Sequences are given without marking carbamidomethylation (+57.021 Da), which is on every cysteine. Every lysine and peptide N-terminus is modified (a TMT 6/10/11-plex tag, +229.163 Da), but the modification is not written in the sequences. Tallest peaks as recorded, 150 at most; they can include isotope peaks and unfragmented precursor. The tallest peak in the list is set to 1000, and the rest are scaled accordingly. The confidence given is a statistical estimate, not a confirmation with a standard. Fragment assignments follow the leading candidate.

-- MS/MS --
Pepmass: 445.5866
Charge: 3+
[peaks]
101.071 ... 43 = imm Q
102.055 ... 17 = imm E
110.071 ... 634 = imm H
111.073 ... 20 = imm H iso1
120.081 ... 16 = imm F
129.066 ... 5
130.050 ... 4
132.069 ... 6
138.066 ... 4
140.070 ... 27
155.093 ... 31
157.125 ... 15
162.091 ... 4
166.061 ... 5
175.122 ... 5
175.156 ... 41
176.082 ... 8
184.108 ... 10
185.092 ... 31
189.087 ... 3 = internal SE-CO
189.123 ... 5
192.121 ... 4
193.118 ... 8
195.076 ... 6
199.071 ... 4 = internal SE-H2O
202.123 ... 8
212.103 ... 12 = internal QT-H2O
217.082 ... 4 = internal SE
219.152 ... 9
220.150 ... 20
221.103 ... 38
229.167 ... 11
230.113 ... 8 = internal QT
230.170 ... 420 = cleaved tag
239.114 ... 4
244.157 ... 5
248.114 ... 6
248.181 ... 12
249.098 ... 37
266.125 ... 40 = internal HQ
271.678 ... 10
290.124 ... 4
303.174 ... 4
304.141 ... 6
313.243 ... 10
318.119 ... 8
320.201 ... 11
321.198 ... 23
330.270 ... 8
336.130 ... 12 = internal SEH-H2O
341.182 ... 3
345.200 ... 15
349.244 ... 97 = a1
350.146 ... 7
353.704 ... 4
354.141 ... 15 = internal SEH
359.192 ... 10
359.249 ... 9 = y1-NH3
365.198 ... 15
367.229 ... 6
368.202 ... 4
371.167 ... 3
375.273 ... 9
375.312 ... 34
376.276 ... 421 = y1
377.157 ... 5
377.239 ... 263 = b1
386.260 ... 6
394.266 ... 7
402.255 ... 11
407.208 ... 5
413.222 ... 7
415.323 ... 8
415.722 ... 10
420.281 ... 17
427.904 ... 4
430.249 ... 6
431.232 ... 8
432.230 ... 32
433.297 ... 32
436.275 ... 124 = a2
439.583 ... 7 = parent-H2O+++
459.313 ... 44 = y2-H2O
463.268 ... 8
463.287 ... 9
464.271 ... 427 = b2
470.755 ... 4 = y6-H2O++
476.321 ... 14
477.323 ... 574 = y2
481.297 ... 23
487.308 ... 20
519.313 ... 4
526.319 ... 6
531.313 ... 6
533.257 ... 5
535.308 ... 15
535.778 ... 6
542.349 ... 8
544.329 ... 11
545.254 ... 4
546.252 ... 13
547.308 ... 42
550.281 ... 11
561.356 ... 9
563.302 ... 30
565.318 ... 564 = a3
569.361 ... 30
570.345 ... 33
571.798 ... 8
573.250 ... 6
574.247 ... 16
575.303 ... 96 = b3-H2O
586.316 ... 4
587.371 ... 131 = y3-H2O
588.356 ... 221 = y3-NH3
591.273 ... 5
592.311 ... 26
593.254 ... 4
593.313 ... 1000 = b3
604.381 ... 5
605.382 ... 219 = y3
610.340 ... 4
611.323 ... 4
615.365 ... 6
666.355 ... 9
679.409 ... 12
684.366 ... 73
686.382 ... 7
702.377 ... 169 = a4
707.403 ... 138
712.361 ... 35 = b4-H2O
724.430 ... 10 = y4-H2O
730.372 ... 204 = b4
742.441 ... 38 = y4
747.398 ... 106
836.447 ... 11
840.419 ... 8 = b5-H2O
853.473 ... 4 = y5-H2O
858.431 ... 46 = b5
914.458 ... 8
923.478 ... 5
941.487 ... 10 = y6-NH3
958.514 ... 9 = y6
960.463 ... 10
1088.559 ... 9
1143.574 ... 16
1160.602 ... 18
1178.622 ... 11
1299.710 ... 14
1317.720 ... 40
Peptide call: FSEHQTK
Reliability: 99%
Next best: nothing close
Modified residues: only the fixed ones; Molecular formula: C54[13C]8H97N13[15N]2O17; Calculated monoisotopic mass: 1333.7396 Da; Mass error: -1.2 ppm; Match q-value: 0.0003; Protein match: Collagen alpha-3(VI) chain (Col6a3, E9PWQ3); Neutral mass: 1333.738 Da

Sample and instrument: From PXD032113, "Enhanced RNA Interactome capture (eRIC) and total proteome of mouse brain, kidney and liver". Organism: Mus musculus. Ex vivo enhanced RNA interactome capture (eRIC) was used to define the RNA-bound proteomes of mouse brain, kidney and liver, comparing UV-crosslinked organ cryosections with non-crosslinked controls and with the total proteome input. The digest was prepared with trypsin. Acquisition instrument: Orbitrap Fusion Lumos.